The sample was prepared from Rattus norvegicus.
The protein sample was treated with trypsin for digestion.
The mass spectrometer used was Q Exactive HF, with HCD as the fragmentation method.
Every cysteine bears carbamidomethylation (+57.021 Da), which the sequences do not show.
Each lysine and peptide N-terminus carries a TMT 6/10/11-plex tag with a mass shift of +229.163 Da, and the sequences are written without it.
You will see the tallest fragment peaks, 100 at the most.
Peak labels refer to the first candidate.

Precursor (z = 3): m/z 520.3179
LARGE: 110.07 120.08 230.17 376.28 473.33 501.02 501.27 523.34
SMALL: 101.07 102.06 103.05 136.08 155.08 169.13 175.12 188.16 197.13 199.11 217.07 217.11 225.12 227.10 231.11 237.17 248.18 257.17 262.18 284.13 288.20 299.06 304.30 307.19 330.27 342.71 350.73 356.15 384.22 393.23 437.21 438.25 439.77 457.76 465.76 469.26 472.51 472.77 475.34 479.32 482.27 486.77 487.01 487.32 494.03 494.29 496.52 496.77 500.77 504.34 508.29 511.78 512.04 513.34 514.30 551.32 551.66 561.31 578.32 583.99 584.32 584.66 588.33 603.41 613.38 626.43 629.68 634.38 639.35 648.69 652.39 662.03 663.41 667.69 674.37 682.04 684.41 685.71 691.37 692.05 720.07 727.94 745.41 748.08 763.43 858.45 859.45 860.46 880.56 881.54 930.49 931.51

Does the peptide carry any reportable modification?
No modification to report.

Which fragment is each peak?
376.28 y1, 120.08 imm. F, 473.33 y2, 110.07 imm. H, 230.17 tag ion, 514.30 b2, 342.71 b4 2+, 384.22 b5-H2O 2+, 307.19 b3 2+, 393.23 b5 2+, 613.38 b3, 237.17 y2 2+, 684.41 b4

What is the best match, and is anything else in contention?
FHVATSTLPK
How sure: 0.98
Also possible: none found

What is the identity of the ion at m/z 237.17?
Peak m/z 237.17 -> y2 2+: the last 2 residues (PK), charge 2+.

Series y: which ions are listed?
y1 and y2.

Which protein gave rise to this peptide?
G-protein coupled receptor 37-like 1 (Gpr37l1, Q9QYC5), residues 229 to 238.